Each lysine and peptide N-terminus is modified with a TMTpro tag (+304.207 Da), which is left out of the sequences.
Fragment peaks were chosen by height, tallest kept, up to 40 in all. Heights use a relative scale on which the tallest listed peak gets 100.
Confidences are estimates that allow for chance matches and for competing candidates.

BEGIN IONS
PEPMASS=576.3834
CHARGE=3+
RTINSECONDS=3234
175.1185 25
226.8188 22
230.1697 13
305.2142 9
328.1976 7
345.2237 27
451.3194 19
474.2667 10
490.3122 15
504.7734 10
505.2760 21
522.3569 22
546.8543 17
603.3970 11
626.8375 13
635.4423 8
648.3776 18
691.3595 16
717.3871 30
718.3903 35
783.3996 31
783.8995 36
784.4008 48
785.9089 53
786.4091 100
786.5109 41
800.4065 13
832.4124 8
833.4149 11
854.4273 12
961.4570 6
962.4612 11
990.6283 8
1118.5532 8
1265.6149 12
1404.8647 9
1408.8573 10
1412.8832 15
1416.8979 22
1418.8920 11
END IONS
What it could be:
#1 KAGNLIAK	0.90
Elemental formula: C60[13C]21H142N14[15N]6O19; Explained intensity: 13%; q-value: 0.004; Precursor neutral mass: 1726.128 Da
Annotated peaks: 305.2142 -> whole tag, 451.3194 -> y1, 490.3122 -> b4++, 522.3569 -> y2, 546.8543 -> b5++, 603.3970 -> b6++, 635.4423 -> y3, 990.6283 -> y7

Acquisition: The proteins were cleaved with trypsin. Acquisition instrument: Orbitrap Fusion Lumos.